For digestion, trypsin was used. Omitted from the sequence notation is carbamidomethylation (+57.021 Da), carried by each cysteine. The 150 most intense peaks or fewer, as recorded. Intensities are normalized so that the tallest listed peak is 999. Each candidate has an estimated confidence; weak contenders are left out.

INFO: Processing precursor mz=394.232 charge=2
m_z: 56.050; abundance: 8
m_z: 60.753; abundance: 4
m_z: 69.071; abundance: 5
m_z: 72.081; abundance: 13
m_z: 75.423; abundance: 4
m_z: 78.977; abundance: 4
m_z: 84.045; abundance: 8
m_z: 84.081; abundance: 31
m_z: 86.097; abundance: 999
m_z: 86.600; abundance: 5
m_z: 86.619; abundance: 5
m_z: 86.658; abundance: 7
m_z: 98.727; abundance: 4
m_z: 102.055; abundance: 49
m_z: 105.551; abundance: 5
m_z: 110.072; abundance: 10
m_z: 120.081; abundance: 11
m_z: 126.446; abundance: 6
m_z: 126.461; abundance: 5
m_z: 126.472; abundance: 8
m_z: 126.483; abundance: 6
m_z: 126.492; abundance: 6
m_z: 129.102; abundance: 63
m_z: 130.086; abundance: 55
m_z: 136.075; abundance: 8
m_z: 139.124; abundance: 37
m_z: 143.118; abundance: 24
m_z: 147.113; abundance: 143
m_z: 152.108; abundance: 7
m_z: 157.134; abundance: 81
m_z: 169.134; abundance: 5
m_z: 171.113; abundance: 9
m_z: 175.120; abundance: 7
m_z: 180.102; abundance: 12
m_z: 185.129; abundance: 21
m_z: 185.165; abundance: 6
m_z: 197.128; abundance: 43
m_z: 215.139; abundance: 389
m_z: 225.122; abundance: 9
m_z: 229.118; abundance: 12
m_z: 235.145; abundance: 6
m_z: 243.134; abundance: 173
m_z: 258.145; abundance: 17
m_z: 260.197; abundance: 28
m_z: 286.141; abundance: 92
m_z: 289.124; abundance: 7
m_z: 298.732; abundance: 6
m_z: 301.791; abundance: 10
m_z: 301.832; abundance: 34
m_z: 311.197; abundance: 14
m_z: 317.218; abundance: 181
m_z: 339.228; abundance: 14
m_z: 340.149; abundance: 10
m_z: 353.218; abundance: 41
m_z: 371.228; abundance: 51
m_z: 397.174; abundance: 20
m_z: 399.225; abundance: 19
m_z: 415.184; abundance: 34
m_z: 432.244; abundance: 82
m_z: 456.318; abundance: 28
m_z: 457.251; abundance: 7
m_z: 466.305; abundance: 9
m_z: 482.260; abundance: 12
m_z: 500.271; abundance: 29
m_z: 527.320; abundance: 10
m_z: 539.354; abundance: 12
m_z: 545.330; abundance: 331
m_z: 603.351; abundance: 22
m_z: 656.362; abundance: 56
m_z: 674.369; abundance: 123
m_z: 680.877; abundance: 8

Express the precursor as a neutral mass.
Applying (m/z − 1.00728) × 2 yields 786.449 Da.

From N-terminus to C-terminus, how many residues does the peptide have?
Residues: 7.

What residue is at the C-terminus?
Lysine (K)

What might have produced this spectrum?
1. LELDGIK - almost certain

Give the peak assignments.
84.05 imm. E-H2O | 84.08 imm. K-NH3 | 86.10 imm. L/I | 102.06 imm. E | 129.10 y1-H2O | 130.09 y1-NH3 | 143.12 int GI-CO | 147.11 y1 | 171.11 int GI | 215.14 a2 | 225.12 b2-H2O | 229.12 int LD | 243.13 b2 | 260.20 y2 | 286.14 int LDG | 317.22 y3 | 399.23 int LDGI | 415.18 int ELDG | 432.24 y4 | 527.32 y5-H2O | 545.33 y5 | 656.36 y6-H2O | 674.37 y6

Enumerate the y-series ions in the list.
y1, y2, y3, y4, y5 and y6.

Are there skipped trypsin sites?
Count: 0.

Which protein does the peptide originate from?
RNA helicase (SMACR_04353, A0A8S9A488), residues 538 to 544.